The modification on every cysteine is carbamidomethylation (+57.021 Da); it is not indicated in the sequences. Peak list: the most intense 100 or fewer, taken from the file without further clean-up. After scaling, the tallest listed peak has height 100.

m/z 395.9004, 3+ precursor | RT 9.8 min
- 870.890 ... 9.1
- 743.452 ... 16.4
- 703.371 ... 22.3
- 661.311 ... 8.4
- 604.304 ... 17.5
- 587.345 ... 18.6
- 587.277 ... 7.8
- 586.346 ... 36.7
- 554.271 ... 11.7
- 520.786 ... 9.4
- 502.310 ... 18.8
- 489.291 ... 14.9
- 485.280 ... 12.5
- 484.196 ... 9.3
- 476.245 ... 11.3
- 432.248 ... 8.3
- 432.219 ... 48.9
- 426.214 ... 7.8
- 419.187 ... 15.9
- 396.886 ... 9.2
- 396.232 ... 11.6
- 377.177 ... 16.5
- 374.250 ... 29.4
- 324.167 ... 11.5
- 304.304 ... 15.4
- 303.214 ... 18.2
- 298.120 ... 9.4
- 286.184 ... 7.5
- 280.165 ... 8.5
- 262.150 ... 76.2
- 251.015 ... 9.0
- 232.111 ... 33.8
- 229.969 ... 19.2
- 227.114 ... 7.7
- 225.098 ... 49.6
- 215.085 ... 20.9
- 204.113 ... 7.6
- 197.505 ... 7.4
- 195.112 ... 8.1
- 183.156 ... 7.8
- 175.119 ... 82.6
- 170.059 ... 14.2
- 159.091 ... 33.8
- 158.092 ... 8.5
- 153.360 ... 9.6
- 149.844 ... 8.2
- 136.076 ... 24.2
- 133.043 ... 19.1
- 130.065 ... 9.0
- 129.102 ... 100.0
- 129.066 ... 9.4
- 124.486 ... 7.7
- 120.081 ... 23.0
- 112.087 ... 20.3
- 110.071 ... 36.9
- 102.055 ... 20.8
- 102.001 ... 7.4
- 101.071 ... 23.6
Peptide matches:
1. KWQQLQAKR [0.99]
Modifications: none
Chemical formula: C53H88N18O13
Mass error: +1.3 ppm
Intensity explained: 26%
Taxon: Homo sapiens
Order not fixed by the main ion series: K1-W2, Q4-L5
Assigned peaks:
175.119 y(1)
303.214 y(2)
374.250 y(3)
502.310 y(4)
743.452 y(6)
158.092 b(2)^2
286.184 y(2)-17
485.280 y(4)-17
520.786 y(8)-17^2
426.214 b(3)-17
554.271 b(4)-17
101.071 imm. Q
112.087 imm. R-17
159.091 imm. W

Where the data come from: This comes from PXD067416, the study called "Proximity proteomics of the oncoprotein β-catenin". The sample under study is from Homo sapiens. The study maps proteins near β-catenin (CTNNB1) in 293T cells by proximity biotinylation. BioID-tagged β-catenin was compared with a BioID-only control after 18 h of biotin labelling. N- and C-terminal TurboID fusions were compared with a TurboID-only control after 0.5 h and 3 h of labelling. Sample conditions: strain: HEK293T; material: cells, streptavidin pull-down of biotinylated proteins; treatment: biotin; dose: 500 µM biotin; time: 3 h biotin labelling; medium: DMEM with 10% fetal bovine serum. Protein cleavage by trypsin. The measurements used LTQ Orbitrap Velos as the mass spectrometer and HCD for fragmentation.